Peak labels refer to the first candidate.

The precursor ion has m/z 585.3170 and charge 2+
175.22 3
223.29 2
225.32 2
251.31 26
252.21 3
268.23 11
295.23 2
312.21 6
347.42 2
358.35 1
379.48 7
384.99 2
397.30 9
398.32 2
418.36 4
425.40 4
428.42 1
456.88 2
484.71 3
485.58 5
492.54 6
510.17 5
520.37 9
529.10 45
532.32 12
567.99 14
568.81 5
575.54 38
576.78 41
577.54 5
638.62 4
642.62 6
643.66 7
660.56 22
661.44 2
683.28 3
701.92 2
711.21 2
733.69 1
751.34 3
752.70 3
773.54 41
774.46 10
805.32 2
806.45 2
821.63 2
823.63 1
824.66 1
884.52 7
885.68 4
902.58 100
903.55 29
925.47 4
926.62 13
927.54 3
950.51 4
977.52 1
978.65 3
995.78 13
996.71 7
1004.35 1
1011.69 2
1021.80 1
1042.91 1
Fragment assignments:
* 175.22 = y1 +R
* 347.42 = y3 +GD
* 418.36 = y4 +A
* 532.32 = y5 +N
* 660.56 = y6 +Q
* 773.54 = y7 +L
* 902.58 = y8 +E
* 268.23 = b2 +(+26)-IK
* 397.30 = b3 +E
* 638.62 = b5 +LQ
* 752.70 = b6 +N
* 995.78 = b9 +AGD
* 884.52 = y8-H2O
* 251.31 = b2-NH3
* 379.48 = b3-H2O
* 492.54 = b4-H2O
* 978.65 = b9-NH3
* 576.78 = precursor-H2O++
* 398.32 = b3 iso1
* 661.44 = y6 iso1
* 774.46 = y7 iso1
* 885.68 = y8-H2O iso1
* 903.55 = y8 iso1
* 996.71 = b9 iso1
Best candidate: (+26)-IKELQNAGDR, 0.55
Neutral mass: 1168.619 Da

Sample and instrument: The sample was prepared from Homo sapiens. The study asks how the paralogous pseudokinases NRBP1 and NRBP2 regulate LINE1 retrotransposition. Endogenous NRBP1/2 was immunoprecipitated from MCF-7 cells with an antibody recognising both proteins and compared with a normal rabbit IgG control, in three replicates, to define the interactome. The sample: strain: MCF-7; material: cells; extract: immunoprecipitate, in-gel trypsin digest. Digested with trypsin. Fragment tolerance: 0.5 m/z.